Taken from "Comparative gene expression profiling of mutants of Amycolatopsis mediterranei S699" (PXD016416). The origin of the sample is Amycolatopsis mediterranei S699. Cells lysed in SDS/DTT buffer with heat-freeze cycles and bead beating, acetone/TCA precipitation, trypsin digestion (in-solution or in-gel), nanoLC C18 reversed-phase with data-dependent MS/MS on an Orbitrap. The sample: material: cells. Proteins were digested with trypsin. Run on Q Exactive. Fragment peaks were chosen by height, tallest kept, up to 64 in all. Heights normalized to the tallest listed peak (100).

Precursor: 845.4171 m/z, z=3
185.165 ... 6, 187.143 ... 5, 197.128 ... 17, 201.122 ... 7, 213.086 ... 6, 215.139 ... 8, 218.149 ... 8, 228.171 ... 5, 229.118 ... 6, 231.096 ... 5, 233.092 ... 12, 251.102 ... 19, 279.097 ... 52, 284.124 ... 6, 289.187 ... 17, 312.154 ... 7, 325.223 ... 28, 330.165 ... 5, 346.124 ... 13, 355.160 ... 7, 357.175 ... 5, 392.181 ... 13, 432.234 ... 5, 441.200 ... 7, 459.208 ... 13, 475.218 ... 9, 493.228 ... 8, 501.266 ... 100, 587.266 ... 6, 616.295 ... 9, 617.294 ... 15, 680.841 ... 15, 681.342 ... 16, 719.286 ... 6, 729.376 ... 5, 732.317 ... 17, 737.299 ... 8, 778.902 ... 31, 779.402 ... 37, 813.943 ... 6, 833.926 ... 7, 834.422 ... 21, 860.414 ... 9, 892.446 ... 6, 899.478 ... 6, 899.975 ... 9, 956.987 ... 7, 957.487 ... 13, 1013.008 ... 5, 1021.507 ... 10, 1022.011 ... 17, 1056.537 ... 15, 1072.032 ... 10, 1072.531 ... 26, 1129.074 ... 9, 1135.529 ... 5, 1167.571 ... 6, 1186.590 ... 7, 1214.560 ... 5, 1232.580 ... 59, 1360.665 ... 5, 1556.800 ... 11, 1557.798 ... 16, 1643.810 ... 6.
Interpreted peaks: 187.143 = internal LT-CO, 197.128 = internal PV, 201.122 = y2-NH3, 213.086 = internal DP, 215.139 = internal LT, 218.149 = y2, 228.171 = internal VK, 229.118 = internal DL, 231.096 = internal TE, 251.102 = a2, 279.097 = b2, 284.124 = internal PDA, 289.187 = y3, 312.154 = internal DLT-H2O, 325.223 = internal PVK, 330.165 = internal DLT, 346.124 = internal TED, 355.160 = internal PDAA, 357.175 = internal DLQ, 392.181 = b3, 441.200 = internal LDPD, 459.208 = internal DLTE, 475.218 = b4-H2O, 493.228 = b4, 501.266 = y5, 616.295 = y6, 617.294 = internal PGGEYL, 680.841 = y13^2, 681.342 = y13^2 M+1, 719.286 = b6-H2O, 729.376 = y7, 737.299 = b6, 778.902 = y15^2, 779.402 = y15^2 M+1, 833.926 = y16-H2O^2, 834.422 = y16-NH3^2, 892.446 = y8, 899.478 = y17^2, 899.975 = y17^2 M+1, 956.987 = y18^2, 957.487 = y18^2 M+1, 1021.507 = y19^2, 1022.011 = y19^2 M+1, 1072.032 = y20^2, 1135.529 = y11, 1214.560 = y12-H2O, 1232.580 = y12, 1360.665 = y13, 1556.800 = y15, 1557.798 = y15 M+1
Rank 1: YDLTEDLQPVKPGGEYLDPDAAK, probability 0.99
Modified residues: none; Theoretical neutral mass: 2533.2224 Da; Share of listed intensity explained: 84%; Bonds covered: 15 of 22; Protein match: 2,3-bisphosphoglycerate-dependent phosphoglycerate mutase (gpmA, A0A9R0NQX3); Species: Amycolatopsis mediterranei; Order not fixed by the main ion series: Y1-D2, L7-Q8, P9-V10, G13-E15, P19-D20, A22-K23